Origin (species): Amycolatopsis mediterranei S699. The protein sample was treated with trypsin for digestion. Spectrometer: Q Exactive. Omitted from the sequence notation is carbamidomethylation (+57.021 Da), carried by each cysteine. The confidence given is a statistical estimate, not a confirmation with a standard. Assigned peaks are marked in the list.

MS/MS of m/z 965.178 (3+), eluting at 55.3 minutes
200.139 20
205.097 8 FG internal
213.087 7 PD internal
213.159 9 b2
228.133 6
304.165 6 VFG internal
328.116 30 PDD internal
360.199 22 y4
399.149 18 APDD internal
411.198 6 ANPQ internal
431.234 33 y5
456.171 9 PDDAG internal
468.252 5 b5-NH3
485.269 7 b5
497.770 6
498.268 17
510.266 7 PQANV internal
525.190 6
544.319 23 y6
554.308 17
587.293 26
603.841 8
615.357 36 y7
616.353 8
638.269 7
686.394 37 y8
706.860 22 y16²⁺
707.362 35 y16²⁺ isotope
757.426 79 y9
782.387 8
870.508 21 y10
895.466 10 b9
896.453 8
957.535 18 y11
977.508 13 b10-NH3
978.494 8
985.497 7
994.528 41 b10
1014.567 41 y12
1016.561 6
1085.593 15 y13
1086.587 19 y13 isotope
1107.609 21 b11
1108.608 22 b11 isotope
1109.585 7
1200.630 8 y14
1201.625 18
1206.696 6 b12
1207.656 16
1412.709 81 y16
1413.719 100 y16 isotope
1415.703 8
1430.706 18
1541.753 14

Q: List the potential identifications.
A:
* LVSANPQANVIVFGAPDDAGSIAAAIAGGAR [near certain, 99%]

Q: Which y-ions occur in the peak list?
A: y4, y5, y6, y7, y8, y9, y10, y11, y12, y13, y14 and y16.

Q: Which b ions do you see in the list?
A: b2, b5, b9, b10, b11 and b12.

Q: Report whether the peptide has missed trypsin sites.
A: The peptide contains none.

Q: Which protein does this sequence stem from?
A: Two-component system response regulator (RAM_03910, A0A9R0NRF7), residues 69 to 99.